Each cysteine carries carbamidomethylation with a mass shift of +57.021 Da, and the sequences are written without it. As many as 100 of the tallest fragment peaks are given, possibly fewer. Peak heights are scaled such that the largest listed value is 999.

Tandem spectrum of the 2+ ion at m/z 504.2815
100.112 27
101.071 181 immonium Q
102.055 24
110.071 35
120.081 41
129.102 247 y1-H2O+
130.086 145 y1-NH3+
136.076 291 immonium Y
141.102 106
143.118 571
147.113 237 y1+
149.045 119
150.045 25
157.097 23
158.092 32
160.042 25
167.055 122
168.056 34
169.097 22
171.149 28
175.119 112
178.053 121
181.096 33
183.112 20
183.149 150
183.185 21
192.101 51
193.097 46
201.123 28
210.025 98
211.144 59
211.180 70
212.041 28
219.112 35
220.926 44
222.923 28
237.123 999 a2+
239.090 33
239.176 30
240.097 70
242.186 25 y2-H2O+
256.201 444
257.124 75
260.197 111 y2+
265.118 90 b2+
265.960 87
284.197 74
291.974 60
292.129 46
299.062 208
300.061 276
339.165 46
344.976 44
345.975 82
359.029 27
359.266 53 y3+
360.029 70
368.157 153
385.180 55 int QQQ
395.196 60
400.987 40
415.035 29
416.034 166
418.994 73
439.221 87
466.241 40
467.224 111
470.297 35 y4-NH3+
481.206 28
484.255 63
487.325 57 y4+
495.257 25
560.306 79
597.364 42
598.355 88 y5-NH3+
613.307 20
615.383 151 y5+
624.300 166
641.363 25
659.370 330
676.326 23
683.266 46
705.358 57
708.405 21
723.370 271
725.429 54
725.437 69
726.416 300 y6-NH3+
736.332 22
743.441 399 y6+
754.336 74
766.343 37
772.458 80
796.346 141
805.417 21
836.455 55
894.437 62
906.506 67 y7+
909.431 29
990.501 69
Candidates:
1) TYQQQVLK [0.99]
Calculated monoisotopic mass: 1006.5447 Da
Bonds covered: 7 of 7
Residues whose order the peaks leave open: none

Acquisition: Cleavage enzyme: trypsin. Charge deconvolution was applied to those fragments whose charge was readable.